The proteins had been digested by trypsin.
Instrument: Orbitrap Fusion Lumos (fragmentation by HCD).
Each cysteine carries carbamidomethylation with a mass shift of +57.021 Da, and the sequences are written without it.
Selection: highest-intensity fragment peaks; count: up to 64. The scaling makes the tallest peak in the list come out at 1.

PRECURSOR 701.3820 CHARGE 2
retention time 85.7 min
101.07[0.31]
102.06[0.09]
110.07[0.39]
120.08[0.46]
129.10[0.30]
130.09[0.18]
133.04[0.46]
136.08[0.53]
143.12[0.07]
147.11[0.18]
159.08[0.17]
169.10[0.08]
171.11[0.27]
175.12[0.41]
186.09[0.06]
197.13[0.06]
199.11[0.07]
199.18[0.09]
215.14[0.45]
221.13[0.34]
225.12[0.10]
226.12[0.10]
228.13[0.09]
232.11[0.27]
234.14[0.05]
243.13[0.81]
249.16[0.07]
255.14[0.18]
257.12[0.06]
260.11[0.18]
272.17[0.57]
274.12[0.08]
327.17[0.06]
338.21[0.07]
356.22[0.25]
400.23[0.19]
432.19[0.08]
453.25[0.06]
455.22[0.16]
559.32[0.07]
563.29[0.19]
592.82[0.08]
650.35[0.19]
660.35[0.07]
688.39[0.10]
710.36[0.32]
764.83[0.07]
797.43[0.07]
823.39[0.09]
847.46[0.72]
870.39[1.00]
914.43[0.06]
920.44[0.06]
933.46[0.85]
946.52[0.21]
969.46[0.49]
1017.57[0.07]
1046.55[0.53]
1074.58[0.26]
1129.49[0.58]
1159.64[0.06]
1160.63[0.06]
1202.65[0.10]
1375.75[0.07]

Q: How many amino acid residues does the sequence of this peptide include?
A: 13 residues in total.

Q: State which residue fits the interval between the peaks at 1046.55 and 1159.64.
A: The observed gap, 113.09, agrees with the residue mass of leucine or isoleucine (L/I), 113.08.

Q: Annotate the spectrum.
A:
ion	m/z
y(1)	175.12
y(2)	272.17
y(5)	559.32
y(9)	933.46
y(10)	1046.55
y(11)	1159.64
b(2)	243.13
b(3)	356.22
y(2)-17	255.14
b(2)-18	225.12
b(3)-18	338.21
a(1)	102.06
a(2)	215.14

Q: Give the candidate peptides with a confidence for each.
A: ELILGSETLSSPR
ID confidence: secure
Other candidates: none
Probable co-eluting peptide: TGICVCFYQPR [z=2] - b(2) 159.08, y(3) 400.23, b(4) 432.19, y(4) 563.29, y(5) 710.36, y(6) 870.39, y(7) 969.46, y(8) 1129.49